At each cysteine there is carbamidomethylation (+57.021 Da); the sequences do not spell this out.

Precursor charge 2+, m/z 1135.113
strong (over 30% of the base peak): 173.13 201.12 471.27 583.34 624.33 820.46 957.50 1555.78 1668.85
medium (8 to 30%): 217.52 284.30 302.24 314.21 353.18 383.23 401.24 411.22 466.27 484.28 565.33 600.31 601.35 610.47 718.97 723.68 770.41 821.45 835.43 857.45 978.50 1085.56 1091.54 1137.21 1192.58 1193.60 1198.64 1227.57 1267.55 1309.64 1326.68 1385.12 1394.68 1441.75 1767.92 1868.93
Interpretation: SILSTVINDQLQHPVGGVTYK
Reliability: confident
Formula: C101H165N27O32
Backbone bonds with an ion: 14 of 20
From protein: Nephrocystin 3-like N-terminal domain-containing protein (ASPBRDRAFT_211648, A0A1L9U3L0)
Residues: 329-349
Measured neutral mass: 2268.211 Da
Stretches of unproven order: S1-I2, P14-V15, G16-V18, T19-K21
Peak assignments:
  173.13 a2+
  201.12 b2+
  314.21 b3+
  383.23 b4-H2O+
  401.24 b4+
  411.22 y3+
  484.28 b5-H2O+
  583.34 b6-H2O+
  601.35 b6+
  624.33 y6+
  820.46 y8+
  957.50 y9+
  978.50 y18++
  1085.56 y10+
  1198.64 y11+
  1326.68 y12+
  1441.75 y13+
  1555.78 y14+
  1668.85 y15+
  1767.92 y16+

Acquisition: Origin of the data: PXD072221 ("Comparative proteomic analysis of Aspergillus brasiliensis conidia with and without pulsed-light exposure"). Organism of origin: Aspergillus brasiliensis CBS 101740. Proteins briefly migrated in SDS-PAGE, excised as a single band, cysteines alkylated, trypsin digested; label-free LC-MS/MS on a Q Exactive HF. Digestion was done with trypsin. Spectra were acquired on Q Exactive HF.